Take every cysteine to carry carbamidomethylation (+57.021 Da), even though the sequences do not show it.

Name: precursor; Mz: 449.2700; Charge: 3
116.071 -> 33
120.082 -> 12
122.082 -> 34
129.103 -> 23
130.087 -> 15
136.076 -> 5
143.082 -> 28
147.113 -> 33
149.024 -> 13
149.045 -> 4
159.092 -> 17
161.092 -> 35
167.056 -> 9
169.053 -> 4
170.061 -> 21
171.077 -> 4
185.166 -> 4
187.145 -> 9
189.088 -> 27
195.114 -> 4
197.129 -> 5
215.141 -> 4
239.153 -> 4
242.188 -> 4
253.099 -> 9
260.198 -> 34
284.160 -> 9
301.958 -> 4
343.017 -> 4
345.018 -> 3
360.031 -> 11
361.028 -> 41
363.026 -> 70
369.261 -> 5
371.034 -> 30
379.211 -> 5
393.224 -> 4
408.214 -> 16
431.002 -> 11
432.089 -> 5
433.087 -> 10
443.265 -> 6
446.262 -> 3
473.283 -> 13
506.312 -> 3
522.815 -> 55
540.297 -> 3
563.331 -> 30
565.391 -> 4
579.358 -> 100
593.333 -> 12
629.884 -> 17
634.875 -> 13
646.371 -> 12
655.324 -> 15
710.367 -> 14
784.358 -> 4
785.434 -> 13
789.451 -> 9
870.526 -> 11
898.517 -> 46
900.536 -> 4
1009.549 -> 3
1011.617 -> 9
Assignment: STLVRPVFGELK
Assignment confidence: almost certain
Mods: none
Molecular formula: C62H104N16O17
Theoretical neutral mass: 1344.7765 Da
Explained intensity: 41%
From protein: Serine/threonine-protein kinase 25 (STK25, O00506)
Measured neutral mass: 1344.788 Da
Assignments:
120.08	imm. F
129.10	y1-18
130.09	y1-17
147.11	y1
161.09	a2
171.08	b2-18
189.09	b2
242.19	y2-18
260.20	y2
284.16	b3-18
369.26	internal LVR
443.27	p-18^3
446.26	y4
473.28	y8^2
522.82	y9^2
579.36	y10^2
593.33	y5
629.88	y11^2
789.45	y7
900.54	b8

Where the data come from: The sample analysed here came from Homo sapiens. Peptide fragmentation: HCD.